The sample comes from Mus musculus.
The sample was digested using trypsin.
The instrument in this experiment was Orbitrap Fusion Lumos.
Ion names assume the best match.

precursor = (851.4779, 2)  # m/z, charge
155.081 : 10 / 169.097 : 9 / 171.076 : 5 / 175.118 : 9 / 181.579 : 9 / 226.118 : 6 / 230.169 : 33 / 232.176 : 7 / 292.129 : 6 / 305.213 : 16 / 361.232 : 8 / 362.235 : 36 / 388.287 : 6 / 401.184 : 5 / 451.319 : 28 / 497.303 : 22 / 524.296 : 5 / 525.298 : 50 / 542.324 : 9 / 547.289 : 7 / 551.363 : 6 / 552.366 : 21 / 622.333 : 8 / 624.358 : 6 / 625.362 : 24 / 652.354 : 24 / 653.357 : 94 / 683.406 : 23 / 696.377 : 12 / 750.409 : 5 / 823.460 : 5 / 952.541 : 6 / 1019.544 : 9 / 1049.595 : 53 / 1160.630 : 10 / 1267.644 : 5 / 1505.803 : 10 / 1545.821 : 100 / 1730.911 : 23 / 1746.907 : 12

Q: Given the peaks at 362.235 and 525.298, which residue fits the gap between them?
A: Observed difference: 163.063. Matching residue: tyrosine (Y). Residue mass: 163.063.

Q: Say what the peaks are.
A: [(451.319, "y1 +K(tmtpro)"), (552.366, "y2 +T"), (683.406, "y3 +M"), (952.541, "y6 +TPA"), (1049.595, "y7 +P"), (362.235, "b1 +(tmtpro)-G"), (525.298, "b2 +Y"), (653.357, "b3 +Q"), (750.409, "b4 +P"), (1019.544, "b7 +TPA"), (1160.630, "y8-NH3"), (497.303, "a2"), (625.362, "a3"), (169.097, "int. PA"), (226.118, "int. QP"), (292.129, "int. YQ"), (401.184, "int. TPAM"), (305.213, "whole tag")]

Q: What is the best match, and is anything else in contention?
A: (tmtpro)-GYQPTPAMTK(tmtpro) [99%]

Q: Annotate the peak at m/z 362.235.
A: Peak m/z 362.235 -> b1: the first residue (G), charge 1+.

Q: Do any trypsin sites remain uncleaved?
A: None present.

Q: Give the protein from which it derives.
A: Epidermal growth factor receptor kinase substrate 8-like protein 2 (Eps8l2, Q99K30), residues 489 to 498.

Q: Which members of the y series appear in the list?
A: y1, y2, y3, y6 and y7.